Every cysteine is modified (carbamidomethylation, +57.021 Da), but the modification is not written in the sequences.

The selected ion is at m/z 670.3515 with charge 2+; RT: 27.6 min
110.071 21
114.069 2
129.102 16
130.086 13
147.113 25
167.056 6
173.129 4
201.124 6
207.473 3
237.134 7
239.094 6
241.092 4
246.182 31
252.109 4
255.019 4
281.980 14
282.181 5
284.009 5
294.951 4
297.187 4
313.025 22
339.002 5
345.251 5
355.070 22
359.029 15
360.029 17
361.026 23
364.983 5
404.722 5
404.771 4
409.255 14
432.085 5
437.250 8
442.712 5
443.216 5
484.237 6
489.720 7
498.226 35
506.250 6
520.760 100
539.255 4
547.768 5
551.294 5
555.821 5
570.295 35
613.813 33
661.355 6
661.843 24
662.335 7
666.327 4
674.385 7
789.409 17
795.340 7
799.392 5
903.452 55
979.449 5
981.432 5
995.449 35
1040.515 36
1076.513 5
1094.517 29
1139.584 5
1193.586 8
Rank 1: ISVHNDSNQVVK - confident
From protein: Trafficking protein particle complex subunit 13 (TRAPPC13, A5PLN9)
Protein positions: 84-95
Species: Homo sapiens
Neutral mass: 1338.688 Da
Residues whose order the peaks leave open: S7-Q9
Identified fragments:
- y9(2+), 520.760
- y8, 903.452
- y9, 1040.515
- y10(2+), 570.295
- b9, 995.449
- b9(2+), 498.226
- y11(2+), 613.813
- y2, 246.182
- b10, 1094.517
- y1, 147.113
- prec-NH3(2+), 661.843
- H immonium, 110.071
- y7, 789.409
- y1-H2O, 129.102
- a4, 409.255
- y1-NH3, 130.086
- b4, 437.250
- b11, 1193.586
- b9-NH3(2+), 489.720
- int VH, 237.134
- y6, 674.385
- prec-H2O(2+), 661.355
- b2, 201.124
- y3, 345.251
- b5, 551.294
- y10, 1139.584
- b10-H2O, 1076.513
- b10(2+), 547.768
- b3-H2O, 282.181
- int HN, 252.109
- b6, 666.327
- b10-NH3(2+), 539.255
- a2, 173.129

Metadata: Organism: Homo sapiens. Fragmentation = HCD.